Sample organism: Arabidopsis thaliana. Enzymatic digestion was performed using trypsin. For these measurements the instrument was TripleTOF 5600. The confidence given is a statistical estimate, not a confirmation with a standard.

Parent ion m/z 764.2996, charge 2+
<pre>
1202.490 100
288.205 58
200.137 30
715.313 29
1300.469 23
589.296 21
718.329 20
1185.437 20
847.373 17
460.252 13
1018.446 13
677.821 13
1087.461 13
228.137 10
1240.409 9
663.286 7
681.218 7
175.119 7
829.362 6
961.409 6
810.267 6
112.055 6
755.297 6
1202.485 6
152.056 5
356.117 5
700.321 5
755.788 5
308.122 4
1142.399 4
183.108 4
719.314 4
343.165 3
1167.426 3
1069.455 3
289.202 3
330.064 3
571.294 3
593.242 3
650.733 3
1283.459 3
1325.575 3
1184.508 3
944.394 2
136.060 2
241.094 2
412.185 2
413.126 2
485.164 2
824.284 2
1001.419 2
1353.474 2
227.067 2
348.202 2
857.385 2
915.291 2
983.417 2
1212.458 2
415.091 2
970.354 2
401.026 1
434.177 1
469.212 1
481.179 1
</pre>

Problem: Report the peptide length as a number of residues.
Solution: Number of residues: 13.

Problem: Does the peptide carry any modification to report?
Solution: Yes. On the peptide: phosphorylation on S4.

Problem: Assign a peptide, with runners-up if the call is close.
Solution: NIDS[Phospho]GNEEEGDIR
Confidence: 99%

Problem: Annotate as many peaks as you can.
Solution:
175.119  y1+
288.205  y2+
460.252  y4+
589.296  y5+
718.329  y6+
847.373  y7+
961.409  y8+
1018.446  y9+
1185.437  y10+
1300.469  y11+
650.733  y11++
228.137  b2+
343.165  b3+
681.218  b6+
810.267  b7+
1240.409  b11+
1353.474  b12+
571.294  y5-H2O+
700.321  y6-H2O+
829.362  y7-H2O+
944.394  y8-NH3+
1001.419  y9-NH3+
1087.461  y10-H3PO4+
1167.426  y10-H2O+
1202.490  y11-H3PO4+
1283.459  y11-NH3+
412.185  b4-H3PO4+
469.212  b5-H3PO4+
200.137  a2+
715.313  precursor-H3PO4++
755.297  precursor-H2O++
755.788  precursor-NH3++

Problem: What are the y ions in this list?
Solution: y1, y2, y4, y5, y6, y7, y8, y9, y10 and y11.

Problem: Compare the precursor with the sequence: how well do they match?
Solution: The calculated m/z is 764.3016, so the error is -2.6 ppm.

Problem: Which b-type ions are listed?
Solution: b2, b3, b6, b7, b11 and b12.